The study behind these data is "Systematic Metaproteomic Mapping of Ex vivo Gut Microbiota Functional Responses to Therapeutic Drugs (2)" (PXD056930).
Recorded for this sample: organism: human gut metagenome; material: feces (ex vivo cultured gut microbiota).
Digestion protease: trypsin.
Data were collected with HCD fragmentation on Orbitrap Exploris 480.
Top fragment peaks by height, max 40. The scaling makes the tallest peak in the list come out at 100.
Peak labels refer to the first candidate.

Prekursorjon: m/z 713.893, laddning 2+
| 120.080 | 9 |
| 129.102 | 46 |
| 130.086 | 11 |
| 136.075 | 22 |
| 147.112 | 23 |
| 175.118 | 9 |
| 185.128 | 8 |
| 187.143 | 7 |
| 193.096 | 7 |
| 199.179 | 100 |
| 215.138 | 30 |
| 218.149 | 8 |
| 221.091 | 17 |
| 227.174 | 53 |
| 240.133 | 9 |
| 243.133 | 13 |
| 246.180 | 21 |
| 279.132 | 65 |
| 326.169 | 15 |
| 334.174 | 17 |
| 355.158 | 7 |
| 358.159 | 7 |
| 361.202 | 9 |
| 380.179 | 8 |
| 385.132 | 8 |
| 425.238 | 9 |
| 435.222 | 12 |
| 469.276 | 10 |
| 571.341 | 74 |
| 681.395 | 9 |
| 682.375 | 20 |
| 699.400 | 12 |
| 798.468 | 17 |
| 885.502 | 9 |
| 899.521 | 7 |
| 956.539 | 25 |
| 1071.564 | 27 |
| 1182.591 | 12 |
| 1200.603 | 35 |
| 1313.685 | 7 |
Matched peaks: 147.112 (y1) | 246.180 (y2) | 361.202 (y3) | 571.341 (y5) | 699.400 (y6) | 798.468 (y7) | 899.521 (y8) | 956.539 (y9) | 1071.564 (y10) | 1200.603 (y11) | 1313.685 (y12) | 227.174 (b2) | 129.102 (y1-H2O) | 130.086 (y1-NH3) | 681.395 (y6-H2O) | 682.375 (y6-NH3) | 1182.591 (y11-H2O) | 199.179 (a2) | 215.138 (internal LE-CO) | 243.133 (internal LE) | 326.169 (internal PLD) | 358.159 (internal LEN[Deamidated]) | 425.238 (internal PLDV)
Top candidate: ILEN[Deamidated]GTVQPLDVK - 0.99
Intensity explained: 71%
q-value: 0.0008
Observed mass: 1425.771 Da